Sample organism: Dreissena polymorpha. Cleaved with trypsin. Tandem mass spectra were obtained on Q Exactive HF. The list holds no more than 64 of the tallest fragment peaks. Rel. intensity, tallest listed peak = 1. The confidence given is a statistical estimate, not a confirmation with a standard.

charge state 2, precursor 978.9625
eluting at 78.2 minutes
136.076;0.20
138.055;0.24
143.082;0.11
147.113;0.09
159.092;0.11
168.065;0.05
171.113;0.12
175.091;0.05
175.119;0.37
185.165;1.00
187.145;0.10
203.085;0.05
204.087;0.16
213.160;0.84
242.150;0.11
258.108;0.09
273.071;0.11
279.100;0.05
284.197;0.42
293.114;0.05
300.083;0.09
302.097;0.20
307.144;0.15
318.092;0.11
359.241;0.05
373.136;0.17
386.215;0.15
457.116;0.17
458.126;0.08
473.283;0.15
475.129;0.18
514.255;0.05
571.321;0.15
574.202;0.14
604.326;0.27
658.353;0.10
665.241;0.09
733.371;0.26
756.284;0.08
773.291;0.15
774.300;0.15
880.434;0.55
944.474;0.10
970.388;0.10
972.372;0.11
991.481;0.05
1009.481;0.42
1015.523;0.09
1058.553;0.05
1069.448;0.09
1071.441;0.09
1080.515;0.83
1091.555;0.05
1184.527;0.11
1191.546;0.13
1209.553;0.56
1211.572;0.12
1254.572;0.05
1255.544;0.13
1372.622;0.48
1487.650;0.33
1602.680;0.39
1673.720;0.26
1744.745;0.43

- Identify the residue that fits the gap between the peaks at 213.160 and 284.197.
  The spacing comes out at 71.037. That corresponds to alanine (A), residue mass 71.037.

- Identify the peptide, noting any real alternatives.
  - IVAADDYEAEFEMNLAR (probable, 90%)

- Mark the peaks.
  136.076 → Imm-Y
143.082 → int. AA
171.113 → int. VA
175.119 → y1
185.165 → a2
213.160 → b2
242.150 → int. VAA
258.108 → int. AAD
279.100 → int. DY
284.197 → b3
293.114 → int. YE
302.097 → int. ADD
359.241 → y3
373.136 → int. AADD
473.283 → y4
604.326 → y5
733.371 → y6
880.434 → y7
1009.481 → y8
1080.515 → y9
1191.546 → y10-H2O
1209.553 → y10
1372.622 → y11
1487.650 → y12
1602.680 → y13
1673.720 → y14
1744.745 → y15

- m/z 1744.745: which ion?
  Peak at m/z 1744.745, assigned y15: the last 15 residues (AADDYEAEFEMNLAR), charge 1+.

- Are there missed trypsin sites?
  Missed cleavages: none.